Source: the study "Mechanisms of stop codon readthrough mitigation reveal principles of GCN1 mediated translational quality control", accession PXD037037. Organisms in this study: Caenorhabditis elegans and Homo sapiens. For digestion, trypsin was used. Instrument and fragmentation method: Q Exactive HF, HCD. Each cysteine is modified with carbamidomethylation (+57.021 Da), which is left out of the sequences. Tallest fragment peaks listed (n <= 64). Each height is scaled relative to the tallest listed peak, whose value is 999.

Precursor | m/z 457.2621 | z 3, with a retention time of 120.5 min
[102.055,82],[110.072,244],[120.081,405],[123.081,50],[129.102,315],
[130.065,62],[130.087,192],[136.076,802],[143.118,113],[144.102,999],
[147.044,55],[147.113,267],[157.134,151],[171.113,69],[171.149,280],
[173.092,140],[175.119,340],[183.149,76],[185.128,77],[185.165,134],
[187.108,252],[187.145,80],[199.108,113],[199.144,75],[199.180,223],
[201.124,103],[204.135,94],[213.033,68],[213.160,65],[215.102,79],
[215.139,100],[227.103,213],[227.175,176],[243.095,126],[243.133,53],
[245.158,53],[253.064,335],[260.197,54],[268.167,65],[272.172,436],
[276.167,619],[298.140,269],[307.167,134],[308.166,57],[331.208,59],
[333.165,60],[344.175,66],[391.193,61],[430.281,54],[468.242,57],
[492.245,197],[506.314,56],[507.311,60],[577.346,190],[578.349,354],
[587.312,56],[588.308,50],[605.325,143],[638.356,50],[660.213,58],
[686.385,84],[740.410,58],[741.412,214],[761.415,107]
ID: VVPEAIGVLTDTR
How sure: 99%
Molecular formula: C60H104N16O20
Monoisotopic mass: 1368.7613 Da
Backbone bonds with an ion: 7 of 12
Source protein: Bifunctional lysine-specific demethylase and histidyl-hydroxylase NO66 (jmjc-1, O01658)
Residues: 539-551
Precursor neutral mass: 1368.764 Da
Order taken from the database: P3-I6, G7-V8
Assigned peaks:
102.055,E immonium
171.149,a2
175.119,y1
199.144,b2
276.167,y2
391.193,y3
492.245,y4
587.312,y5-H2O
605.325,y5
686.385,y6-H2O
761.415,y7